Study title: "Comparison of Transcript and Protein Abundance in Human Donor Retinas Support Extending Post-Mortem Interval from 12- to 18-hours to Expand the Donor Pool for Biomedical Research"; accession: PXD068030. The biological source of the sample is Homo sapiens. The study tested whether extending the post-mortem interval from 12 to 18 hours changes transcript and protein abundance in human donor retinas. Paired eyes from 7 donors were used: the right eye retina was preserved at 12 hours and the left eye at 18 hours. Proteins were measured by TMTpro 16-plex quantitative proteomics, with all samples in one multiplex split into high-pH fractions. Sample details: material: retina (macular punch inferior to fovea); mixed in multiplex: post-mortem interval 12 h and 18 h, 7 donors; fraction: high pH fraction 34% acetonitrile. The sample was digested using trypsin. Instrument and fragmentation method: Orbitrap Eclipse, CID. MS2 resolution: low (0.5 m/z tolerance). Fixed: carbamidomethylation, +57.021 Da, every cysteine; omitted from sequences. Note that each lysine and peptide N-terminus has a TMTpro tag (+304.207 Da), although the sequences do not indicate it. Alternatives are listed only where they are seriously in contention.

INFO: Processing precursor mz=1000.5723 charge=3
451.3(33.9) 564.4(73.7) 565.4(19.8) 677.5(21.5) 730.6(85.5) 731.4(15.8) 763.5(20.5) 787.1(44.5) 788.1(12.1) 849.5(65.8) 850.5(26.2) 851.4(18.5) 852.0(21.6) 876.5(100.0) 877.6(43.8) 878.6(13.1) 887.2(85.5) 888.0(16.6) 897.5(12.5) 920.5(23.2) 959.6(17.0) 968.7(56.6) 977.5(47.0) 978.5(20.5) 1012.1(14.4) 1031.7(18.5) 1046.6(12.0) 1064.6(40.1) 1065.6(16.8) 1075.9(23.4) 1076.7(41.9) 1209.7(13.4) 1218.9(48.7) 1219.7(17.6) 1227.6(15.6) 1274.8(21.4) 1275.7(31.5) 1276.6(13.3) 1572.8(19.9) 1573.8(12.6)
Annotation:
  451.3 y1
  564.4 y2
  565.4 y2 M+1
  677.5 y3
  730.6 b11++
  763.5 b4
  787.1 b12++
  849.5 y5
  850.5 y5 M+1
  876.5 b5
  877.6 b5 M+1
  887.2 b14++
  920.5 y6 or y15++
  959.6 b15-H2O++ or y7-H2O
  968.7 b15++
  977.5 y7
  978.5 y7 M+1
  1012.1 b16++
  1031.7 b17-H2O++
  1046.6 y8-H2O
  1064.6 y8
  1065.6 y8 M+1
  1075.9 b18++
  1209.7 b21-H2O++ or y9-H2O
  1218.9 b21++
  1227.6 y9
  1274.8 b9
  1275.7 b22++
  1572.8 b12
  1573.8 b12 M+1
Assignment: IITMLPTSINAIEAYSGAN[Deamidated]GILK, fairly confident
Modified residues: deamidation on N19; Elemental formula: C123[13C]14H229N27[15N]4O40S; Monoisotopic mass: 2998.6910 Da; Mass error: +1.4 ppm; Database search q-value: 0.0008; Protein: 3-hydroxyisobutyrate dehydrogenase, mitochondrial (HIBADH, P31937); Organism: Homo sapiens; Order not shown by the fragments: I1-M4, P6-I9, N10-A11, E13-A14, G17-A18, N19-G20